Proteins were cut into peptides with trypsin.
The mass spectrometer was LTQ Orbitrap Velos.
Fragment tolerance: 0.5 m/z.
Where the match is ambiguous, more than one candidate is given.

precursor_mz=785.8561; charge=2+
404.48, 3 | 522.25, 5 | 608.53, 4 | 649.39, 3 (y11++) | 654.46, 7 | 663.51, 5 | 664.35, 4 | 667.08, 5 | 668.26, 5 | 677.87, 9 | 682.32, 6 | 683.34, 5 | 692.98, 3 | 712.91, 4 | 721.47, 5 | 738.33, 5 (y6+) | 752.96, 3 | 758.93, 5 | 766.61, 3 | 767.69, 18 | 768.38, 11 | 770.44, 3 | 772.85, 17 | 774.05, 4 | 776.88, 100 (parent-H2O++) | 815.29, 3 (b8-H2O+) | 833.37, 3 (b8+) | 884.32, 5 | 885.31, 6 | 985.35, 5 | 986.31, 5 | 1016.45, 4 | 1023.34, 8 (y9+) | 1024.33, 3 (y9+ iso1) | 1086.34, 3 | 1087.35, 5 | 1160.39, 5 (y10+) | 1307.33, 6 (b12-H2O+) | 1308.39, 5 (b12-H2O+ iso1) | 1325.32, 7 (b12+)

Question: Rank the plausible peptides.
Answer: EGSHHGIDEFTDVK (prob. 99%)